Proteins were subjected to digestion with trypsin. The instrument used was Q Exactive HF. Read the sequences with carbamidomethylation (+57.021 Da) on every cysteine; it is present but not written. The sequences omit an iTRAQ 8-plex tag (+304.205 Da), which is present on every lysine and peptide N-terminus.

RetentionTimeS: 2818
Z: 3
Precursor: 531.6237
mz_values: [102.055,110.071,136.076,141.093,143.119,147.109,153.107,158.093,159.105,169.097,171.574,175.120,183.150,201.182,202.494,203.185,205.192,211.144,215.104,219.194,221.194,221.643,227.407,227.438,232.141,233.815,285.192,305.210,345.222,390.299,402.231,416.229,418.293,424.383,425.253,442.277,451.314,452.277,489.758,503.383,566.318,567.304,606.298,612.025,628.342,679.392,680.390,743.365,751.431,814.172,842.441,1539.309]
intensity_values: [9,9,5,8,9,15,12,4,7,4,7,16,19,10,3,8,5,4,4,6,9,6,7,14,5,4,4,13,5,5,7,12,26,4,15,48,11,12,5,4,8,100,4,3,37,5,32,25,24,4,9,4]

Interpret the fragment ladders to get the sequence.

Precursor neutral mass is 1591.849 Da (m/z 531.6237, charge state 3+).

y ladder from the C-terminus, baseline water + proton = 19.018:
y1 175.120: +156.102 = R
y2 232.141: +57.021 = G
y3 345.222: +113.081 = L/I
y4 442.277: +97.055 = P
y ion 628.342: +186.065 = a gap that may be W, or A + D, or E + G (this step gives no order)
y ion 743.365: +115.023 = D
y ion 842.441: +99.076 = V
Interval from the last y ion to the full peptide (MH+): 750.42 = an unassigned stretch

The b ions, taken from the N-terminus, build up from a proton (1.007):
b1 452.277: +451.270 = F with the terminal +304.21
b2 567.304: +115.027 = D
b3 680.390: +113.086 = L/I
b4 751.431: +71.041 = A

These steps get as far as FDLAVD(186.065 Da)PLGR, leaving the gaps open. Mass does not tell L from I, so L stands for either.

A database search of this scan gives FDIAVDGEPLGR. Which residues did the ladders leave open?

The gap of 186.065 is GE, calculated 186.064.
Peptide mass: 1591.851 Da (calculated).

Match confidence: 99%
Peak identities:
  175.120 y1+
  232.141 y2+
  345.222 y3+
  442.277 y4+
  221.643 y4++
  628.342 y6+
  743.365 y7+
  842.441 y8+
  452.277 b1+
  567.304 b2+
  680.390 b3+
  751.431 b4+
  158.093 y1-NH3+
  425.253 y4-NH3+
  183.150 int PL-CO
  211.144 int PL
  215.104 int VD
  102.055 imm. E